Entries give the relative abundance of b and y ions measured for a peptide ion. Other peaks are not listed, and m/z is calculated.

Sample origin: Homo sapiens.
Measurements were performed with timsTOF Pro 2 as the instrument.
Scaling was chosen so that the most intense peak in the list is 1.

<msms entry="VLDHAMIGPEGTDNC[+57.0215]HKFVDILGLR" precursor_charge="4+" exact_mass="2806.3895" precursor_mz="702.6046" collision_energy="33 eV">
<m_z>345.2245 390.7073 458.3085 465.2456 530.8293 536.2827 571.3926 611.3002 667.3232 679.3741 686.4196 736.3956 780.4073 785.4880 793.9090 837.4287 872.9436 932.5564 937.4649 985.9913 1014.5020 1060.6514 1063.5240 1119.0094 1120.5455 1197.7102</m_z>
<intensity>0.409 0.590 0.762 0.200 0.409 0.105 0.514 0.619 0.352 0.543 0.095 0.267 0.895 0.381 0.419 0.381 1.000 0.409 0.457 0.248 0.400 0.200 0.371 0.419 0.200 0.095</intensity>
<ann>"y3" "b7++" "y4" "b4" "y9++" "b5" "y5" "b12++" "b6" "y11++" "y6" "y12++" "b7" "y7" "y13++" "b8" "y15++" "y8" "y16++" "y17++" "y18++" "y9" "b10" "b20++" "b11" "y10"</ann>
</msms>

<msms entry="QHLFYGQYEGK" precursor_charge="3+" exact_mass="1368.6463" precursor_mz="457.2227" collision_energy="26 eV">
<m_z>333.1768 379.2088 496.2402 526.2772 681.3203 844.3835</m_z>
<intensity>0.363 0.450 0.121 1.000 0.846 0.308</intensity>
<ann>"y3" "b3" "y4" "b4" "y6" "y7"</ann>
</msms>

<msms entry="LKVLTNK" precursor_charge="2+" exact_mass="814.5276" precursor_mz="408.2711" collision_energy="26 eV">
<m_z>242.1863 261.1557 341.2547 362.2034 454.3388 475.2875 555.3865 574.3559 702.4509</m_z>
<intensity>0.227 0.196 0.139 1.000 0.057 0.752 0.111 0.887 0.198</intensity>
<ann>"b2" "y2" "b3" "y3" "b4" "y4" "b5" "y5" "y6"</ann>
</msms>

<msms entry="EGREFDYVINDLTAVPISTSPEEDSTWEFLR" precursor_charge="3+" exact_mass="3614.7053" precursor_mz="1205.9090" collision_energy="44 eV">
<m_z>564.3140 704.8226 861.9203 947.4469 1010.5048 1311.5852 1495.6699 1623.7649 1683.7496</m_z>
<intensity>0.290 0.247 0.516 0.570 1.000 0.269 0.247 0.226 0.108</intensity>
<ann>"y4" "y11++" "b15++" "y16++" "b18++" "y10" "y12" "b14" "y14"</ann>
</msms>

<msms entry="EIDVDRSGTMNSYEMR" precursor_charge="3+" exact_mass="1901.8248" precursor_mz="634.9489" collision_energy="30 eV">
<m_z>299.6363 306.1594 343.1523 358.1609 435.2020 487.2329 598.2654 666.2952 685.2974 723.8087 734.8223 773.3428 799.3403 799.3436 830.8563 887.3984 930.3808 1031.4285 1104.4990</m_z>
<intensity>0.246 0.246 0.261 0.101 0.575 0.237 0.386 0.314 0.058 0.628 0.053 0.338 0.111 0.121 1.000 0.188 0.179 0.150 0.048</intensity>
<ann>"y4++" "y2" "y5++" "b3" "y3" "b9++" "y4" "y11++" "y5" "y12++" "b13++" "y13++" "y6" "b14++" "y14++" "y15++" "y7" "y8" "b10"</ann>
</msms>

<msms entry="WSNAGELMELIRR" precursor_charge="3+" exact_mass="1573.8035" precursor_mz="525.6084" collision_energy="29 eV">
<m_z>274.1186 388.1615 444.3041 465.7813 530.3026 557.3882 558.8134 594.3319 651.3533 686.4308 694.8694 930.5554 1116.6194</m_z>
<intensity>0.336 0.084 1.000 0.496 0.311 0.428 0.462 0.471 0.202 0.420 0.697 0.084 0.269</intensity>
<ann>"b2" "b3" "y3" "y7++" "y8++" "y4" "y9++" "y10++" "y11++" "y5" "y12++" "y7" "y9"</ann>
</msms>